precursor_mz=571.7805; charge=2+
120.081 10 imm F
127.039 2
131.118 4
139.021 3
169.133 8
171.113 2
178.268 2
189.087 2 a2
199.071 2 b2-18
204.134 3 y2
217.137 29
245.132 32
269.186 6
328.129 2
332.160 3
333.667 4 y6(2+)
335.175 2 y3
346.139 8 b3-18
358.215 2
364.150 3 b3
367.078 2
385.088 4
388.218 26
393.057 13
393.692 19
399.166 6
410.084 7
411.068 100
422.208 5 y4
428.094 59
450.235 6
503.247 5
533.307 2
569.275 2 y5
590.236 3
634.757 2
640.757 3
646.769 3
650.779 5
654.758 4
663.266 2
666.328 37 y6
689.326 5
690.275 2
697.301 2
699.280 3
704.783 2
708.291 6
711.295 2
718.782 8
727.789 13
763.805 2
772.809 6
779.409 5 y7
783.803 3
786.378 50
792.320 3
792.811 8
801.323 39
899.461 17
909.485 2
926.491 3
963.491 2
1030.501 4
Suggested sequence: ESFLPFSMGK (confidence 0.90)
Explained intensity: 13%; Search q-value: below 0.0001; Precursor neutral mass: 1141.546 Da; Order not shown by the fragments: E1-F3, G9-K10
Apparently also in the isolation window: IMLPWDPSGK/2 at m/z 572.30, with 245.132 [b2], 358.215 [b3], 388.218 [y4], 503.247 [y5], 689.326 [y6], 786.378 [y7], 899.461 [y8], 1030.501 [y9]

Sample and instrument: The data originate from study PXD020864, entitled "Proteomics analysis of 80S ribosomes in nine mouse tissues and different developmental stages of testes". The biological source of the sample is Mus musculus. Recorded for this sample: material: kidney; time: adult; extract: 80S ribosome (monosome) proteins. Enzyme used for proteolysis: trypsin. MS instrument: Orbitrap Fusion Lumos | fragmentation: HCD.